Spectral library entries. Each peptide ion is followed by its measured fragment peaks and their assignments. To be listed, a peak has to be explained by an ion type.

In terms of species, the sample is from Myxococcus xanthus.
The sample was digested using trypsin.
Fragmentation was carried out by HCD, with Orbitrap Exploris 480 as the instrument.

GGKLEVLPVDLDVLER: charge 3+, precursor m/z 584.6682
312.15/32 "internal PVD"
356.23/9 "b(4)"
397.74/15 "b(8)++"
417.25/16 "y(3)"
485.27/12 "b(5)"
516.32/26 "y(4)"
528.29/30 "y(9)++"
631.34/58 "y(5)"
697.42/75 "b(7)"
744.42/30 "y(6)"
859.45/100 "y(7)"
958.53/72 "y(8)"
1008.57/13 "b(10)"
1055.57/46 "y(9)"
Confidence: 0.98